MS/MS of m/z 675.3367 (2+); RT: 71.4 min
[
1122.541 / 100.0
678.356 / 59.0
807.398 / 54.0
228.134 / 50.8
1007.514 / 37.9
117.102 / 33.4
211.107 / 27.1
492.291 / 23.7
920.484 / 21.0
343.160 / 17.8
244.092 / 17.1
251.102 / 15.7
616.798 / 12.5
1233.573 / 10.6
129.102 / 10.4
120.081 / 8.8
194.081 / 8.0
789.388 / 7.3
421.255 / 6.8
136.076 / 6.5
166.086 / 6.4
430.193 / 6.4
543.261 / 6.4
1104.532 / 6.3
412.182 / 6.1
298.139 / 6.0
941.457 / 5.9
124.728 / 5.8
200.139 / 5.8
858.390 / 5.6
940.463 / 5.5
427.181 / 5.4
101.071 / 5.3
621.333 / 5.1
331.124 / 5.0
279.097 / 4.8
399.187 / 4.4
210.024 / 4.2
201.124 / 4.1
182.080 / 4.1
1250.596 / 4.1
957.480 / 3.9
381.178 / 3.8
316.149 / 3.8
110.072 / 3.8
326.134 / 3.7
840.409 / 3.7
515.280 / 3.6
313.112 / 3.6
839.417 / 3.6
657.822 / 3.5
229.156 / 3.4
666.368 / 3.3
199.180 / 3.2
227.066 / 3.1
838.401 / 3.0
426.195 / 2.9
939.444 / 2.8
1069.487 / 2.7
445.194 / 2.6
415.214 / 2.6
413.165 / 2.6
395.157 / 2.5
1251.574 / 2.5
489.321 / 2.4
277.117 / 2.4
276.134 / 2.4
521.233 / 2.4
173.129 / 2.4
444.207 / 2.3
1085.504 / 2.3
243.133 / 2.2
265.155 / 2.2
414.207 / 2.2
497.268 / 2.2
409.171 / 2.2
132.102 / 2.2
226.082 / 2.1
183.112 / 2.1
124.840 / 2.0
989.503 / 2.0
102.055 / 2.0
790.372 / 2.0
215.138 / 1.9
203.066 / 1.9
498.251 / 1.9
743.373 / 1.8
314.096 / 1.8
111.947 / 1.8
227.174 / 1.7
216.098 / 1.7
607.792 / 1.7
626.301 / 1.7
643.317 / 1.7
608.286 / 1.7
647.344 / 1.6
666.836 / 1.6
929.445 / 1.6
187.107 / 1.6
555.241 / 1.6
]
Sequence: VQDSLEGEARVF [very high]
Modified residues: none
Chemical formula: C58H92N16O21
Theoretical neutral mass: 1348.6623 Da
Precursor mass error: -2.6 ppm
Explained intensity: 72%
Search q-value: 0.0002
Protein: Prolyl endopeptidase (PREP, P48147)
Location: 102-113
Measured neutral mass: 1348.659 Da
Residues whose order the peaks leave open: none
Peak identities: 101.071 [immonium Q], 102.055 [immonium E], 120.081 [immonium F], 166.086 [y1], 173.129 [internal SL-CO], 183.112 [internal SL-H2O], 200.139 [a2], 201.124 [internal SL], 203.066 [internal DS], 211.107 [b2-NH3], 215.138 [internal LE-CO], 216.098 [internal QD-CO], 228.134 [b2], 243.133 [internal LE], 244.092 [internal QD], 265.155 [y2], 298.139 [internal DSL-H2O], 313.112 [internal QDS-H2O], 316.149 [internal DSL], 326.134 [b3-NH3], 331.124 [internal QDS], 343.160 [b3], 412.182 [b4-H2O], 413.165 [b4-NH3], 414.207 [internal GEAR], 421.255 [y3], 430.193 [b4], 444.207 [internal QDSL], 445.194 [internal DSLE], 492.291 [y4], 543.261 [b10²⁺], 616.798 [y11-H2O²⁺], 621.333 [y5], 678.356 [y6], 789.388 [y7-H2O], 790.372 [y7-NH3], 807.398 [y7], 858.390 [b8], 920.484 [y8], 989.503 [y9-H2O], 1007.514 [y9], 1104.532 [y10-H2O], 1122.541 [y10], 1233.573 [y11-NH3], 1250.596 [y11]

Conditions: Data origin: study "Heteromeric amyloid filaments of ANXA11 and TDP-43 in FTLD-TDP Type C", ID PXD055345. The sample was prepared from Homo sapiens. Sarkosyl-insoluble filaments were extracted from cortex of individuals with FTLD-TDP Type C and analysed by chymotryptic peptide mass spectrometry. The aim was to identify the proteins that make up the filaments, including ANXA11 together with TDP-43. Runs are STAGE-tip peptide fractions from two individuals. Peptides were generated by digestion with chymotrypsin. Fragmentation by HCD; spectra measured on Q Exactive Plus.